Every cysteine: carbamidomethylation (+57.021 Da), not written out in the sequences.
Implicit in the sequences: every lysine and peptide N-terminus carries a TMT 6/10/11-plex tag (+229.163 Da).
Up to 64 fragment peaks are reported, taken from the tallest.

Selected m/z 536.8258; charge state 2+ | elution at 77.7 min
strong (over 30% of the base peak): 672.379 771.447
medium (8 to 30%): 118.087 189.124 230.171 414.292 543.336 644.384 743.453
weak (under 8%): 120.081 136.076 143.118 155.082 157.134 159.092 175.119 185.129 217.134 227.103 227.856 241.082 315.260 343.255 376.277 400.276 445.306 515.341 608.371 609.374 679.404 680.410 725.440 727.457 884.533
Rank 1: LAEEVIAV
Conf.: secure
Formula: C46[13C]4H86N9[15N]O15; Theoretical neutral mass: 1071.6379 Da; Intensity explained: 88%; Cleavages seen: 7 of 7; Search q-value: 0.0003; Residues whose order the peaks leave open: none
Fragment ions:
b4: 672.379
b5: 771.447
b3: 543.336
a4: 644.384
y2: 189.124
a5: 743.453
y1: 118.087
cleaved tag: 230.171
b2: 414.292
b1: 343.255
IA internal: 185.129
a1: 315.260
IA-CO internal: 157.134
a3: 515.341
b6: 884.533

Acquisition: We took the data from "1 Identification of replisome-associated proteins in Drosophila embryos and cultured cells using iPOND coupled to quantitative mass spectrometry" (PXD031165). Sample organism: Drosophila melanogaster. The sample: extract: iPOND streptavidin pull-down of EdU-labelled nascent chromatin; multiplexed conditions: EdU pulse and thymidine chase replicates. Digestion was done with trypsin. Fragmentation technique: HCD.